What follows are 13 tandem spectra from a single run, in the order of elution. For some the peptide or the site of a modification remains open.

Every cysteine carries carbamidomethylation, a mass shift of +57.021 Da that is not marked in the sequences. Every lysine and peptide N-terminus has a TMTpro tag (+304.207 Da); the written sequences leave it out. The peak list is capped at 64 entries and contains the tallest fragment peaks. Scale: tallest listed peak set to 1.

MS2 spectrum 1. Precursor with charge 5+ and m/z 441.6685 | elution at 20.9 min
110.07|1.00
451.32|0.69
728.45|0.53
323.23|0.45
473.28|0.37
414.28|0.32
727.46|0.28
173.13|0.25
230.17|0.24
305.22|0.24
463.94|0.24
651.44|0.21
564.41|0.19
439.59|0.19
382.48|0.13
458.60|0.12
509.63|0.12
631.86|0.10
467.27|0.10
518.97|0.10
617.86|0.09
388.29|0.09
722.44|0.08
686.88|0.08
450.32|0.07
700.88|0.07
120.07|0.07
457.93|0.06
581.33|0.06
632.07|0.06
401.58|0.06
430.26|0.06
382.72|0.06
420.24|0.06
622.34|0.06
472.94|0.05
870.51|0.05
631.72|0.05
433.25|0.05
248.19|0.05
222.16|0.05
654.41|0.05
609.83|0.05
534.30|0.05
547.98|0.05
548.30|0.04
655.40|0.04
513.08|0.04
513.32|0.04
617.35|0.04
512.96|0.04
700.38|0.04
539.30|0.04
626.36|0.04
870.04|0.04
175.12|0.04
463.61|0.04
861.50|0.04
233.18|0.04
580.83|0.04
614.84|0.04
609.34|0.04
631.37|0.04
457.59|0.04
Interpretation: not identified

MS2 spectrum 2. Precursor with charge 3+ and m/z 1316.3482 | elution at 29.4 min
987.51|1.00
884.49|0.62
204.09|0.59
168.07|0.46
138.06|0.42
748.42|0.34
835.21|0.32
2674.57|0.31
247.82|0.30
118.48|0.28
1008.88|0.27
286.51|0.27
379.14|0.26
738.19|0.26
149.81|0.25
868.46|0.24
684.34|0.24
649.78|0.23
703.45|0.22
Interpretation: VISVHGCFAQIFLLHFFGGNEMVTLIAM[Oxidation]GFDR (outside chance, 25%) or KAFSTCSSHM[Oxidation]IVVSISYGSCIFM[Oxidation]YVK (outside chance, 25%) or another sequence or form (uncertain, 50%)
Matched peaks for the first candidate: nothing assigned

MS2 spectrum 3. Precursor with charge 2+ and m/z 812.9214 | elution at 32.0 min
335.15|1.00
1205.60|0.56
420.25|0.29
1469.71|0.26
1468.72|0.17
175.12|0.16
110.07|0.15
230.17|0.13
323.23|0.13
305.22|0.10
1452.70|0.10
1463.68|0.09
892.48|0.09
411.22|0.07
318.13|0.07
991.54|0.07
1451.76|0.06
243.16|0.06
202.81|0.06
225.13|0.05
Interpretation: unidentified

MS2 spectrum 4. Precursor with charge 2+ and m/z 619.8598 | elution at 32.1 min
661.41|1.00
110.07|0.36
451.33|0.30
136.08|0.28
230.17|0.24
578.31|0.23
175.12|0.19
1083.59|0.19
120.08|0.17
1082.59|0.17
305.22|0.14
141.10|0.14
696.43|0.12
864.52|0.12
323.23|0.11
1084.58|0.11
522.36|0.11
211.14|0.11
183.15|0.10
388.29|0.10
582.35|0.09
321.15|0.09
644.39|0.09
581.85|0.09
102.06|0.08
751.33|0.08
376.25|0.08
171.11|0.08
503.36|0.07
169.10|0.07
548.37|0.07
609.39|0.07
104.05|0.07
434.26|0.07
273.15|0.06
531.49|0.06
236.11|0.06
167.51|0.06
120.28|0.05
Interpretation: none found

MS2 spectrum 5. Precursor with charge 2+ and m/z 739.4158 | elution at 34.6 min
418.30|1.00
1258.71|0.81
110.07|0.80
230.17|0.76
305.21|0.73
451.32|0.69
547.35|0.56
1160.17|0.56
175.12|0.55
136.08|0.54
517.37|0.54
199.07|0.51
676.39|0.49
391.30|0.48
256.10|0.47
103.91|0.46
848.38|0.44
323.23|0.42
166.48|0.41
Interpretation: unidentified

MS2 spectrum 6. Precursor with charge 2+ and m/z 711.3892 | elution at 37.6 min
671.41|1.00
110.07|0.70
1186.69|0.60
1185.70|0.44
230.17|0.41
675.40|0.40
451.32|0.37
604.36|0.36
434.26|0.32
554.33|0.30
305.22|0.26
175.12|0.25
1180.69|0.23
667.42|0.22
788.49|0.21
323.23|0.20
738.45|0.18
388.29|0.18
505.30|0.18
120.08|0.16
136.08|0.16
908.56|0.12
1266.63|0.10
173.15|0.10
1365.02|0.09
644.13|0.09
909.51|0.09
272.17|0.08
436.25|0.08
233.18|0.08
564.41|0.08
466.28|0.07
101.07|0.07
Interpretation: not identified

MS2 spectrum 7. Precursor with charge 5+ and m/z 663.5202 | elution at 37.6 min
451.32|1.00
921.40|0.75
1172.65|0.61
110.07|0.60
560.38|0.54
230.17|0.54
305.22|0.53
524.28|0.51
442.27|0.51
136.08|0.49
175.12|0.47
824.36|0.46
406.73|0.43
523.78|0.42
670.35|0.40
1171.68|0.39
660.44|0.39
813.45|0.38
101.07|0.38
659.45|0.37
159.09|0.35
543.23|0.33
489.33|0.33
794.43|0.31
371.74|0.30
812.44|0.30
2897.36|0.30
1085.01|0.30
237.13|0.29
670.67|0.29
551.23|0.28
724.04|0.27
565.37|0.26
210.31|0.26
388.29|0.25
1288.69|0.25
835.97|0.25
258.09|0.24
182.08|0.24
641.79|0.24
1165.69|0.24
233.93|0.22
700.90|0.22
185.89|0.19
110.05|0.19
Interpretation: HPCLPHLGLASHPNGDWAQPCLTCDR (probable, 90%)
Elemental formula: C136[13C]7H218N42[15N]2O41S3
Precursor mass error: -0.5 ppm
Backbone bonds with an ion: 8 of 25
Taxon: Mus musculus
Matched peaks: 921.40 y(7)+; 110.07 imm(H); 305.22 tag ion; 524.28 b(6)++ iso1; 442.27 b(1)+; 175.12 y(1)+; 824.36 y(6)+; 406.73 b(4)++; 523.78 b(6)++; 101.07 imm(Q); 159.09 imm(W); 794.43 b(4)-H2O+; 812.44 b(4)+; 551.23 y(4)+; 700.90 b(10)++

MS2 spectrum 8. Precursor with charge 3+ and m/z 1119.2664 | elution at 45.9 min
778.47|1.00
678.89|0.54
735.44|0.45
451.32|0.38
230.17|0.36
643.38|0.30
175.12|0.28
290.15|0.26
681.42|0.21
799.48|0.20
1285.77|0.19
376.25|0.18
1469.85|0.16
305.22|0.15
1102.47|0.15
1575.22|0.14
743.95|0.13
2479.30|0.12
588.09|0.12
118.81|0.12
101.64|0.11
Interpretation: none found

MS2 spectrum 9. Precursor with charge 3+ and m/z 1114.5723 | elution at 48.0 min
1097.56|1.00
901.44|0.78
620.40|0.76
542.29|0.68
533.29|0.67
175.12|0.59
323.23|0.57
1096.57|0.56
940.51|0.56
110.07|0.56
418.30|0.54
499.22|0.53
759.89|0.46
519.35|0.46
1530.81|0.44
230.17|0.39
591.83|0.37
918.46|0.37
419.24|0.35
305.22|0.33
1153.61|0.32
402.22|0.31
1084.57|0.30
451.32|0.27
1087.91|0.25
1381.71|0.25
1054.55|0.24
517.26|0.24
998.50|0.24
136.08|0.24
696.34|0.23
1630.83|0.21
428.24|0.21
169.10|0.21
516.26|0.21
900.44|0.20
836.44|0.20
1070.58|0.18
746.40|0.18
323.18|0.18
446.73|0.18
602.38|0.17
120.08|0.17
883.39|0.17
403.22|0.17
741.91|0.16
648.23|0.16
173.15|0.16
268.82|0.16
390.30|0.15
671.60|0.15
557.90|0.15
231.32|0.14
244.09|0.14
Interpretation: unidentified

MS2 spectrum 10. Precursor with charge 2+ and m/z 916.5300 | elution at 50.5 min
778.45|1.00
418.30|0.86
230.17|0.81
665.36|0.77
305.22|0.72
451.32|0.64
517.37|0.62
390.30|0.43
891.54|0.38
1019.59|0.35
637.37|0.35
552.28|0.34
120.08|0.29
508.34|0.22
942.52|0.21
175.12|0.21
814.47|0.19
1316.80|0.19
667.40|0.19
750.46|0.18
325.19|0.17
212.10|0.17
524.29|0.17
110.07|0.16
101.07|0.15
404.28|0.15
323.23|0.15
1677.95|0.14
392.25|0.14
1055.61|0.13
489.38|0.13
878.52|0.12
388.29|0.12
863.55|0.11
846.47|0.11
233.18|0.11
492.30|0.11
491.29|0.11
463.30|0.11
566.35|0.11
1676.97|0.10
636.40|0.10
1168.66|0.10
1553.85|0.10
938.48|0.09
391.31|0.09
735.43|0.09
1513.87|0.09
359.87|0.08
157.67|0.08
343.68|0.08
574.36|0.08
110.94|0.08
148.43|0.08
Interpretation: unidentified

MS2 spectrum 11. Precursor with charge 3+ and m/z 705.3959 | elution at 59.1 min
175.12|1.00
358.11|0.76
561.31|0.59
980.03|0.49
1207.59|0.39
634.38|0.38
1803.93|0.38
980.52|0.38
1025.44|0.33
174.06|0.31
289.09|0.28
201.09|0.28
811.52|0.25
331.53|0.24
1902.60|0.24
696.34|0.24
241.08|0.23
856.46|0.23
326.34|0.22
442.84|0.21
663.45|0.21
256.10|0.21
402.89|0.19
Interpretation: none found

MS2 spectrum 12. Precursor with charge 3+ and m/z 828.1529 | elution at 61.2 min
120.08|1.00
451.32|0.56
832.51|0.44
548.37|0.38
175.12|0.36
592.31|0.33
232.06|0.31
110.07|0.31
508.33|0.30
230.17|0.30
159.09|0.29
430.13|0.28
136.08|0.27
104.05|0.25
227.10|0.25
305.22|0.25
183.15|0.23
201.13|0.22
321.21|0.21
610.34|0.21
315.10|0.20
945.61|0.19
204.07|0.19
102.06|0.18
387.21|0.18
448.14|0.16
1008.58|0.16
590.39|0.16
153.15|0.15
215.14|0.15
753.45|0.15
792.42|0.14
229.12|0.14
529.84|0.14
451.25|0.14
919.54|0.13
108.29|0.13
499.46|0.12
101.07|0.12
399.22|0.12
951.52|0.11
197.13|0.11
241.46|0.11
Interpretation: LTALELIAFLATEEDPK (favoured, 65%) or another sequence or form (outside chance, 35%)
Matched peaks: 120.08 imm(F); 451.32 y(1)+; 832.51 b(5)+; 548.37 y(2)+; 305.22 tag ion; 945.61 b(6)+; 102.06 imm(E); 590.39 b(3)+

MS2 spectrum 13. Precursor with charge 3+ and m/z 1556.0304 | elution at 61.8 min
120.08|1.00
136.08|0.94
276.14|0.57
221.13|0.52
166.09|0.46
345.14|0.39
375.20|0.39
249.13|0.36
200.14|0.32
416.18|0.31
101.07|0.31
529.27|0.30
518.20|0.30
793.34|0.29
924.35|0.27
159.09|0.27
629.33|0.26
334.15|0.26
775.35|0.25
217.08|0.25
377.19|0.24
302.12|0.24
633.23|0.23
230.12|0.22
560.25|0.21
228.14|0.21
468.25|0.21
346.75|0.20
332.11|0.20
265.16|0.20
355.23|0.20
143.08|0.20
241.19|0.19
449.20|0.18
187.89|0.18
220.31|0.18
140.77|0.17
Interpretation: none found

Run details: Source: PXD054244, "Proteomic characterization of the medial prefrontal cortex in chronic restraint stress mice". Material from Mus musculus was analysed. Medial prefrontal cortex lysed in SDS buffer with protease inhibitors, reduced with DTT, alkylated with iodoacetamide, acetone precipitated, digested, TMT labelled; LC-MS/MS on Orbitrap Fusion Lumos. Sample conditions: material: medial prefrontal cortex. The proteins underwent trypsin digestion. The mass spectrometer used for acquisition was Orbitrap Fusion Lumos.